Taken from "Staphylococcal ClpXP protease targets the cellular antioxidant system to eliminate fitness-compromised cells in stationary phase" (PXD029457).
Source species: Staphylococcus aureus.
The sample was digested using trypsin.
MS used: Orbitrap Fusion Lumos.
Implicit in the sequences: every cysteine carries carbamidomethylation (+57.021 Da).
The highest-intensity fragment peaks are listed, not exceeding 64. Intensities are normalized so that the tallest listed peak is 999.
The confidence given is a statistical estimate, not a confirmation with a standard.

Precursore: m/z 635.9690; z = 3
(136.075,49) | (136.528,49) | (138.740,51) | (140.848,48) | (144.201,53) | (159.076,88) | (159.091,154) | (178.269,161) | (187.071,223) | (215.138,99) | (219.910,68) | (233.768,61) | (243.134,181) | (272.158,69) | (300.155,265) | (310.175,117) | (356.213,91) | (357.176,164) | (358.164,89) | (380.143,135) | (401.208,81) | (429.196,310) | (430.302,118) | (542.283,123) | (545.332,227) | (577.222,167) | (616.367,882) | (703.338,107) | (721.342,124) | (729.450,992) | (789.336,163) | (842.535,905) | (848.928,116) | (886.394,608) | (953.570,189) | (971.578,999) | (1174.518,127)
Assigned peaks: 310.175 y2 +YK | 789.336 y6 | 886.394 y7 +P | 380.143 b3 +TYD | 721.342 b6 +IEV | 703.338 b6-H2O | 136.075 imm. Y | 159.091 imm. W
Putative IDs:
- TYDIEVWLPSYNDYK: about even, 45%
- TYDLEVWLPSYNDYK: about even, 45%
Leucine and isoleucine cannot be told apart here.